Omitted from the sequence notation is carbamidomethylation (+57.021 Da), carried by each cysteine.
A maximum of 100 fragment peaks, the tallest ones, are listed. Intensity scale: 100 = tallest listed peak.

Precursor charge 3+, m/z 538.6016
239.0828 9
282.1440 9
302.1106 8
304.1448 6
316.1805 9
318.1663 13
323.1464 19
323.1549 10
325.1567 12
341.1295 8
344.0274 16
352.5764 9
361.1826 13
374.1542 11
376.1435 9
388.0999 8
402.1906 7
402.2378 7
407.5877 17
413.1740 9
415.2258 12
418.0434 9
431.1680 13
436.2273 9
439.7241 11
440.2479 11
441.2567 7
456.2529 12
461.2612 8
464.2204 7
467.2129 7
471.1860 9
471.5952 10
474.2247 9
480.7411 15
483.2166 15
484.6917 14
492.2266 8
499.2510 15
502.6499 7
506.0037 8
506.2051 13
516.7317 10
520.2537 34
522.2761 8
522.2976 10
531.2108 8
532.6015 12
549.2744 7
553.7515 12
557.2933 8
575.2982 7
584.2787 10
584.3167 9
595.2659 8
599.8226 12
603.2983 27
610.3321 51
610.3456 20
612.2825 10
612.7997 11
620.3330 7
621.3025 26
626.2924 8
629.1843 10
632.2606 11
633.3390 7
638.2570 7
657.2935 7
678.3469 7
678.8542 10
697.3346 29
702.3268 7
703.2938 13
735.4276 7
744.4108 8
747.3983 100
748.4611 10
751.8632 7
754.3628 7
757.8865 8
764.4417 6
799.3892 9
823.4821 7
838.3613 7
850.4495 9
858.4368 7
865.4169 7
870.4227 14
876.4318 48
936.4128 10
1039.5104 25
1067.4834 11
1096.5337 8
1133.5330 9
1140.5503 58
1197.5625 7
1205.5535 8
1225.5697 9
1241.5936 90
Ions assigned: 323.1464 internal AHN, 436.2273 internal AHNL, 456.2529 b5-H2O+, 520.2537 y8++, 522.2761 y4-NH3+, 532.6015 p-H2O+++, 557.2933 b6-H2O+, 575.2982 b6+, 610.3456 y5+, 612.7997 y10-NH3++, 621.3025 y10++, 747.3983 y6+, 858.4368 y7-H2O+, 876.4318 y7+, 1039.5104 y8+, 1140.5503 y9+, 1241.5936 y10+
Candidate: TGTITTYEHAHNLR [fairly high, 90%]
Mods: none | Chemical formula: C69H108N22O23 | Error: -7.9 ppm | Share of listed intensity explained: 36% | Cleavages seen: 6 of 13 | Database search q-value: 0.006 | Neutral mass: 1612.783 Da | Residues the ladder does not order: T1-I4, A10-R14

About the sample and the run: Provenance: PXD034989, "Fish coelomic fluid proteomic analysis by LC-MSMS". Proteolytic enzyme: trypsin. The data come from timsTOF Pro.